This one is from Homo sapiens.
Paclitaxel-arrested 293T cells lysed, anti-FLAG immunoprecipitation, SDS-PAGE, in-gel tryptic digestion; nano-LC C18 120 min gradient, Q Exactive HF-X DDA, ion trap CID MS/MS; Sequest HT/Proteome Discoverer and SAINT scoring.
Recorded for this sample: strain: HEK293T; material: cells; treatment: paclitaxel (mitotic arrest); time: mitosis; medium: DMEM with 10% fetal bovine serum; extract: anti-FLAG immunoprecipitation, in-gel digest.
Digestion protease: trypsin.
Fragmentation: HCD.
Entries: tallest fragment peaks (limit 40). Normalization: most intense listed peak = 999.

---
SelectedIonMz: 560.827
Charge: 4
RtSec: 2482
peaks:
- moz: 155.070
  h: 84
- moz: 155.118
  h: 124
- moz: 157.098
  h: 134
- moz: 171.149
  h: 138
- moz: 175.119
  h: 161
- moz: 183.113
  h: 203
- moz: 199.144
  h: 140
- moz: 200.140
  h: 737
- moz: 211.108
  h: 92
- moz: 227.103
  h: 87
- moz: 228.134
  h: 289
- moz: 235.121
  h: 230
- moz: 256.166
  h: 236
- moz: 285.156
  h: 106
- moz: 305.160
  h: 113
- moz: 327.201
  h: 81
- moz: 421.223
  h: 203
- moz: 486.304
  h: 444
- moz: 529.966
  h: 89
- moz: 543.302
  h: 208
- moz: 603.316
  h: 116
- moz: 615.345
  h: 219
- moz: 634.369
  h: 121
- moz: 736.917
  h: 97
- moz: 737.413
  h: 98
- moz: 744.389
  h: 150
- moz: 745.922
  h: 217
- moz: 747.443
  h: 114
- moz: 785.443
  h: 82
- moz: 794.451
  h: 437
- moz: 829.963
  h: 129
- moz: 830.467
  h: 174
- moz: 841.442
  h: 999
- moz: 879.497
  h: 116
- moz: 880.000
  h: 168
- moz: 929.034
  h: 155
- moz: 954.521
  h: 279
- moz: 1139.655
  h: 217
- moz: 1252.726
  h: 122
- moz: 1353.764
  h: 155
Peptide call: NLGVVVAPHTLK[Carbamidomethyl]LPEEPITR [favoured, 80%]; else NLGVVVAPH[Carbamidomethyl]TLKLPEEPITR [outside chance, 10%]
The doubt is over which residue is modified.
Protein match: Large ribosomal subunit protein bL9m (MRPL9, Q9BYD2) | Neutral mass: 2239.279 Da
Ions assigned (best match):
| m/z | ion |
|---|---|
| 175.119 | y1 |
| 486.304 | y4 |
| 615.345 | y5 |
| 744.389 | y6 |
| 841.442 | y7 |
| 421.223 | y7++ |
| 954.521 | y8 |
| 1139.655 | y9 |
| 1252.726 | y10 |
| 1353.764 | y11 |
| 745.922 | y12++ |
| 794.451 | y13++ |
| 529.966 | y13+++ |
| 829.963 | y14++ |
| 879.497 | y15++ |
| 929.034 | y16++ |
| 228.134 | b2 |
| 285.156 | b3 |
| 736.917 | y12-H2O++ |
| 737.413 | y12-NH3++ |
| 785.443 | y13-H2O++ |
| 211.108 | b2-NH3 |
| 200.140 | a2 |
| 157.098 | internal-GV |
| 171.149 | internal-VV-CO |
| 199.144 | internal-VV |
| 227.103 | internal-PE |
| 235.121 | internal-PH |
| 256.166 | internal-GVV |
| 634.369 | internal-PHTLK[Carbamidomethyl] |
| 830.467 | y14++ isotope |
| 880.000 | y15++ isotope |